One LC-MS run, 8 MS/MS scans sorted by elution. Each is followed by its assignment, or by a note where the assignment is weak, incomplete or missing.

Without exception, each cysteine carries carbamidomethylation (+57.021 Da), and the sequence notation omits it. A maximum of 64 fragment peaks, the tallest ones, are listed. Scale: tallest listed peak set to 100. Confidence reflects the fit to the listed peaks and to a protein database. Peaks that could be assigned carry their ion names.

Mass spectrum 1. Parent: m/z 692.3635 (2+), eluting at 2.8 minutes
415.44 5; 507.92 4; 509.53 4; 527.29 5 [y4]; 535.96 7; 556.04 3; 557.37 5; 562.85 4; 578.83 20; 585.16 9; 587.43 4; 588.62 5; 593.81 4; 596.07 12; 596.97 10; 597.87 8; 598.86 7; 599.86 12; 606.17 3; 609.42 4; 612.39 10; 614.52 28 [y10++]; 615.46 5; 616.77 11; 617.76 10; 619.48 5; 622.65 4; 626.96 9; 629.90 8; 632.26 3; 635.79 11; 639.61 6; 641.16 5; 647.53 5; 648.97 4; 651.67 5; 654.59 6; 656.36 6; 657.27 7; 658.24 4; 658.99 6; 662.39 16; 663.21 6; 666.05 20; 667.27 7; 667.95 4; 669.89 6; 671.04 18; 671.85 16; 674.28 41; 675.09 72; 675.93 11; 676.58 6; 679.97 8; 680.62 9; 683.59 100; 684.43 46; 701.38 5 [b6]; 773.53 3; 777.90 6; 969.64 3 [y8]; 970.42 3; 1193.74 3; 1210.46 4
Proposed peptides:
1. REEGNDRPVRR (confidence 90%)
Intensity explained: 6%
Protein's organism: Mus musculus

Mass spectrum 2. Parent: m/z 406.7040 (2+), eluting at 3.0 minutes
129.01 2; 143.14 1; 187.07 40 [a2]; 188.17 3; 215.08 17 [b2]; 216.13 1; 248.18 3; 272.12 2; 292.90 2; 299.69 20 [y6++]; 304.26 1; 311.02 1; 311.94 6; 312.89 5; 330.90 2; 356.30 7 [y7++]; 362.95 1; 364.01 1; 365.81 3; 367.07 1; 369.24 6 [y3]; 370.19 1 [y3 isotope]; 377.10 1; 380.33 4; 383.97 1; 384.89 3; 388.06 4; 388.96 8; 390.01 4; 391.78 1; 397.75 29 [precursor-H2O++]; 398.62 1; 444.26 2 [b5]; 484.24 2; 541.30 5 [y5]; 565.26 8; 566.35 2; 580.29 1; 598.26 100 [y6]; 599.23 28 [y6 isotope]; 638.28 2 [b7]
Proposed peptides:
1. TLGGDGHR (confidence 99%)
Intensity explained: 77%
Protein's organism: Mus musculus

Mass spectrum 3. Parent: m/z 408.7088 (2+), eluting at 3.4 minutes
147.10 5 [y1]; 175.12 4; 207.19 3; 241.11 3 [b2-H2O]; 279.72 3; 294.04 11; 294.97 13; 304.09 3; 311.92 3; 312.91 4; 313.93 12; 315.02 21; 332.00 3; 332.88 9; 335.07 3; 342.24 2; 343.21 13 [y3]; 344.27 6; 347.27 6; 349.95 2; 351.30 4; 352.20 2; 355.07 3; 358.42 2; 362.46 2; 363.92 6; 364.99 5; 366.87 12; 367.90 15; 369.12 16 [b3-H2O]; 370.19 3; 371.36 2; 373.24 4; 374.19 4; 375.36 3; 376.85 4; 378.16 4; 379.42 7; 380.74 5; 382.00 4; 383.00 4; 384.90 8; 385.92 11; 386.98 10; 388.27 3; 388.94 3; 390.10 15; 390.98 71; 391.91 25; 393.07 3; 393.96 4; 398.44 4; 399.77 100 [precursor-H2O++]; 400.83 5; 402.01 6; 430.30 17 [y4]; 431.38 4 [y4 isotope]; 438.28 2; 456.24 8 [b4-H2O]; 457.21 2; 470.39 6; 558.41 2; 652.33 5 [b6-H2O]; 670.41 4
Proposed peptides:
1. EEQSPVK (confidence 98%)
Intensity explained: 30%
Protein's organism: Mus musculus

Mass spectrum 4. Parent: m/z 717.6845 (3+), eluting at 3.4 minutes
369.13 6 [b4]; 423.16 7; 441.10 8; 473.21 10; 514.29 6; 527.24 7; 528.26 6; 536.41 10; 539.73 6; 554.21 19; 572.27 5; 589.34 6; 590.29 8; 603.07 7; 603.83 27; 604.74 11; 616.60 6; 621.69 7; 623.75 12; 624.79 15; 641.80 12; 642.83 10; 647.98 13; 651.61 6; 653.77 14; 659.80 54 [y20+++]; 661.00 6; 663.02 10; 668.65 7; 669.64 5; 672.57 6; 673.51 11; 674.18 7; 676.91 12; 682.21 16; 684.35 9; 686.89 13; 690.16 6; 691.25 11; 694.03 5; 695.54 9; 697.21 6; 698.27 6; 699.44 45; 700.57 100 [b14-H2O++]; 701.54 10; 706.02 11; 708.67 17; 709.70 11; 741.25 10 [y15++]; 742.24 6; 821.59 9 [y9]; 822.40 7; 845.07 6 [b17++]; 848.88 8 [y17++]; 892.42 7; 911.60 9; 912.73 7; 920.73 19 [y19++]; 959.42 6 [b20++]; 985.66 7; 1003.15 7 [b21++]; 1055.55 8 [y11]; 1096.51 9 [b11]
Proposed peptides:
1. SSHGSSKPQEAPHSVTAASASK (confidence 65%)

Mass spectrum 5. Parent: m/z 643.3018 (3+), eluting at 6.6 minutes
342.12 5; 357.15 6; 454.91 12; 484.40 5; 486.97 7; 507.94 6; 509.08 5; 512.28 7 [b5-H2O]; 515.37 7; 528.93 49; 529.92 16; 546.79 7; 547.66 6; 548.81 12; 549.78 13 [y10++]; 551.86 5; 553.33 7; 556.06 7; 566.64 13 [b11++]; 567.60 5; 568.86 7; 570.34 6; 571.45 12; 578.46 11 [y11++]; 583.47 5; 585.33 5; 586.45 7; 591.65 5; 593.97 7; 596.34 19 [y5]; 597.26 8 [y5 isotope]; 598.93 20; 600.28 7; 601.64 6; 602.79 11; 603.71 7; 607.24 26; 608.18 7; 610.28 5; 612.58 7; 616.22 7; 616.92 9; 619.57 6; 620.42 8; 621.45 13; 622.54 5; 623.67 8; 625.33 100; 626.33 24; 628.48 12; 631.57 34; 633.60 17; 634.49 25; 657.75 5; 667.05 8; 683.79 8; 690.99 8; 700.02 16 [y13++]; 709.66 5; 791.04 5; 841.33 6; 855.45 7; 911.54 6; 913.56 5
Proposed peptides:
1. LSETVNEGTSNSLSTCTK (confidence 90%)
Intensity explained: 12%
Protein's organism: Mus musculus

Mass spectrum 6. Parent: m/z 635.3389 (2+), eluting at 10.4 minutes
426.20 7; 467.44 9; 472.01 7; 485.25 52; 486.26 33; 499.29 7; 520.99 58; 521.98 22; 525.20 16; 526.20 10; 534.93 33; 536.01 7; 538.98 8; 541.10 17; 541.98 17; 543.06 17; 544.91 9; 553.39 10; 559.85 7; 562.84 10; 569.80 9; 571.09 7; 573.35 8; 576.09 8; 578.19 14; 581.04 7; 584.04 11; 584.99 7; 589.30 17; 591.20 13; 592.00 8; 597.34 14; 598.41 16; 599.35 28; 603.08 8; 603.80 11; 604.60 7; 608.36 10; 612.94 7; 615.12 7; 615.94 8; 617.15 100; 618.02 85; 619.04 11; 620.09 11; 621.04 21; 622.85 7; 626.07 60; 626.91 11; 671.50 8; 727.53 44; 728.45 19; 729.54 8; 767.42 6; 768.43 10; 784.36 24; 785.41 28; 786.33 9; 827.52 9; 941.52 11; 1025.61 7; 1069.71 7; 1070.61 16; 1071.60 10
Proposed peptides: unidentified

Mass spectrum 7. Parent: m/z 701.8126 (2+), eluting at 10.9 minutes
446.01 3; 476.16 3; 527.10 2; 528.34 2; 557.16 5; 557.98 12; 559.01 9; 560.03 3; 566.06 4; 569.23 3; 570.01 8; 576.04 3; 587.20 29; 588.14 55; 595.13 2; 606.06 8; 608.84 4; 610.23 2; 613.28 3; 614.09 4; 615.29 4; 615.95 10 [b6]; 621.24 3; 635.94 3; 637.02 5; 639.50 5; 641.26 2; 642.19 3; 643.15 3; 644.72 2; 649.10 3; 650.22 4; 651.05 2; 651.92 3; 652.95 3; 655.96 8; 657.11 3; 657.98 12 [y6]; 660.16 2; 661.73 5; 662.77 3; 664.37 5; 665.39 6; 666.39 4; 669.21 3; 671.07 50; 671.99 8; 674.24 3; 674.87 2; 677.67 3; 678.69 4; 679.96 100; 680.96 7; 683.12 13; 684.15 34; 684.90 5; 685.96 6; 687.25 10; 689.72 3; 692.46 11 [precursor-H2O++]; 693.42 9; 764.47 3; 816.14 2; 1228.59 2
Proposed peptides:
1. RDTDAGEGAEEPR (confidence 55%)

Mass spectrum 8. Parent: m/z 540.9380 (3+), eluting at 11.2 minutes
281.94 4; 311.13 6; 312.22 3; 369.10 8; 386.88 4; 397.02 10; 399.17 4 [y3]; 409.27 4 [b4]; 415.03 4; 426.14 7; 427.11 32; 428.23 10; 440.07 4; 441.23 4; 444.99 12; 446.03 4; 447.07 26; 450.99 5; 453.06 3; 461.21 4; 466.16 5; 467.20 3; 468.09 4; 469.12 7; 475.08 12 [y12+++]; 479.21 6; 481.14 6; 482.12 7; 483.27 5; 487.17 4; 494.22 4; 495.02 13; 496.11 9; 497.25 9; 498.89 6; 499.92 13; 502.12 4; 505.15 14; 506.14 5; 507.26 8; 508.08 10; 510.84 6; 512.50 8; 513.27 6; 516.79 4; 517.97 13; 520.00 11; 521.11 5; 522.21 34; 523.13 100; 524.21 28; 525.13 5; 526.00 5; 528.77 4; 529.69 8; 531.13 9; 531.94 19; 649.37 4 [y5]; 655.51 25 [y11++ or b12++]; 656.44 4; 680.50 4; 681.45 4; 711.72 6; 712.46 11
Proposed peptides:
1. TPLPSEFSLSYSHR (confidence 75%)

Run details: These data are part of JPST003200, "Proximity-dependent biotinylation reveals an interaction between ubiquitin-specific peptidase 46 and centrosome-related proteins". Source organism: Mus musculus. Streptavidin pull-down of biotinylated proteins, SDS-PAGE cut into 15 slices per lane, in-gel trypsin digestion; nanoLC C18 with LTQ-Orbitrap Velos Pro, top-12 data-dependent ion-trap CID, Mascot search. The sample: strain: Neuro2a; material: cells; treatment: biotin; extract: streptavidin pull-down, SDS-PAGE gel slice, in-gel trypsin digest; method: nanoLC C18, LTQ-Orbitrap Velos Pro, data-dependent CID. The peptides result from digestion with trypsin. MS2 resolution: low (0.5 m/z tolerance).